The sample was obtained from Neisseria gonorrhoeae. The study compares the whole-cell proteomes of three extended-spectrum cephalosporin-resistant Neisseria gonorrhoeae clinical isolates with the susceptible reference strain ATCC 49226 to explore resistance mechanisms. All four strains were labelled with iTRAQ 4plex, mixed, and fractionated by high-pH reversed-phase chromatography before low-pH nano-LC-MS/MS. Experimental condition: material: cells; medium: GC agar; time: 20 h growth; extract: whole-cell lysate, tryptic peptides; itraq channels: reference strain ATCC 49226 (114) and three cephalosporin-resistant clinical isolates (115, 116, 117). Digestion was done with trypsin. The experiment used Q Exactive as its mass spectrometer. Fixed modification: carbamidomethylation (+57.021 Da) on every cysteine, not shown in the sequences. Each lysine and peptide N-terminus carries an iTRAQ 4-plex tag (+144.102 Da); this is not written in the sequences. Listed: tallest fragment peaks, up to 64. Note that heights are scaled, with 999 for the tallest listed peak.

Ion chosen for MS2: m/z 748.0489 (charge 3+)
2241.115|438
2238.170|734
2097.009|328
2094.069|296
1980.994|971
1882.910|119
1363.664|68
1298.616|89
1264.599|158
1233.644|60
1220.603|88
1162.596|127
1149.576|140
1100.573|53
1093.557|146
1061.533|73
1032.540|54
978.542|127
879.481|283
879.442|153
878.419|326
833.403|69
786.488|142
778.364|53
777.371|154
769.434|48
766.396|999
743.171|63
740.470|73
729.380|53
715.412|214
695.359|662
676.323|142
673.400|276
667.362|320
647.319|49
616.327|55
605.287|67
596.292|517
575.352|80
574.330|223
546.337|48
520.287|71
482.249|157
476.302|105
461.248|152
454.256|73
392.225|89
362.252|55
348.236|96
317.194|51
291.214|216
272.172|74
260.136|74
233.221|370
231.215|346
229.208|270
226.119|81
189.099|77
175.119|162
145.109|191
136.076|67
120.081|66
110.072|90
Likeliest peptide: EAHNVALVDSAITTAEETAR
Estimated confidence: strong
Alternative assignments: none
PTMs: only the fixed ones; Calculated monoisotopic mass: 2241.1359 Da; Mass error: -4.9 ppm; Matched intensity: 42%; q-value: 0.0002; Source protein: Glutamate racemase (murI, Q5F6P9); Position in protein: 202-221; Protein's organism: Neisseria gonorrhoeae
Peaks accounted for:
2241.115|438 unknown
2238.170|734 unknown
2097.009|328 unknown
2094.069|296 unknown
1980.994|971 unknown
1882.910|119 unknown
1363.664|68 y(13)
1298.616|89 unknown
1264.599|158 y(12)
1233.644|60 b(11)-H2O
1220.603|88 unknown
1162.596|127 b(10)-H2O
1149.576|140 y(11)
1100.573|53 unknown
1093.557|146 b(9)
1061.533|73 unknown
1032.540|54 unknown
978.542|127 b(8)
879.481|283 b(7)
879.442|153 unknown
878.419|326 y(8)
833.403|69 unknown
786.488|142 unknown
778.364|53 unknown
777.371|154 y(7)
769.434|48 unknown
766.396|999 b(6)
743.171|63 unknown
740.470|73 unknown
729.380|53 unknown
715.412|214 unknown
695.359|662 b(5)
676.323|142 y(6)
673.400|276 unknown
667.362|320 a(5)
647.319|49 unknown
616.327|55 unknown
605.287|67 y(5)
596.292|517 b(4)
575.352|80 unknown
574.330|223 unknown
546.337|48 unknown
520.287|71 unknown
482.249|157 b(3)
476.302|105 unknown
461.248|152 unknown
454.256|73 a(3)
392.225|89 unknown
362.252|55 unknown
348.236|96 unknown
317.194|51 a(2)
291.214|216 unknown
272.172|74 unknown
260.136|74 unknown
233.221|370 unknown
231.215|346 unknown
229.208|270 unknown
226.119|81 unknown
189.099|77 unknown
175.119|162 y(1)
145.109|191 tag ion
136.076|67 unknown
120.081|66 unknown
110.072|90 immonium H